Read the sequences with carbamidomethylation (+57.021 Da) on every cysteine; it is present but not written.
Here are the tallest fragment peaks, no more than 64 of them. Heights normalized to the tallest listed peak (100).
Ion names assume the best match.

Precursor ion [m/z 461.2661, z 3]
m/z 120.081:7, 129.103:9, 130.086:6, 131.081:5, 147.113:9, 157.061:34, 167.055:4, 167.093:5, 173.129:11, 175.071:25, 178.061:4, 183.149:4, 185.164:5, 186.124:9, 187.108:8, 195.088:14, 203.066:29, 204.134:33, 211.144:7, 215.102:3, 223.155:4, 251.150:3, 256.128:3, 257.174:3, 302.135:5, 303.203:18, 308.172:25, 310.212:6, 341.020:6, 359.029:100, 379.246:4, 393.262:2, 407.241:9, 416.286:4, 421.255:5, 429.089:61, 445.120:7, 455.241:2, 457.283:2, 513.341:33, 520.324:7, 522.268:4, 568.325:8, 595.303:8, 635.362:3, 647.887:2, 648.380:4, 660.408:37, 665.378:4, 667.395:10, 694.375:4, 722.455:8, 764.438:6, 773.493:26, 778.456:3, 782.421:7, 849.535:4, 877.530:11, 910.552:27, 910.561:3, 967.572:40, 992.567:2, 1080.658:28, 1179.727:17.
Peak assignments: 120.08: imm. F, 129.10: y1-H2O, 130.09: y1-NH3, 147.11: y1, 167.09: internal GH-CO, 175.07: a2, 183.15: internal PL-CO, 186.12: y2-H2O, 187.11: y2-NH3, 195.09: internal GH, 203.07: b2, 204.13: y2, 211.14: internal PL, 215.10: internal DV, 223.16: internal HI-CO, 251.15: internal HI, 257.17: y5++, 302.14: b3, 303.20: y3, 308.17: internal LGH, 310.21: internal PLV, 407.24: internal VLGH, 416.29: y4, 421.26: internal LGHI, 455.24: internal GHIF, 457.28: internal FPLV, 513.34: y5, 647.89: y12++, 660.41: y6, 773.49: y7, 910.55: y8, 967.57: y9, 1080.66: y10, 1179.73: y11
Call: SDVLGHIFPLVGK (prob. 99%)
Mods: none; Elemental formula: C65H104N16O17; Theoretical neutral mass: 1380.7765 Da; Precursor error: -0.0 ppm; Bonds covered: 12 of 12; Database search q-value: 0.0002

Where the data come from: Organisms in this study: Spodoptera frugiperda and Trichoplusia ni. Enzyme: trypsin. Peaks come from MaxQuant's processed lists, in which most multiply charged fragments are given as 1+.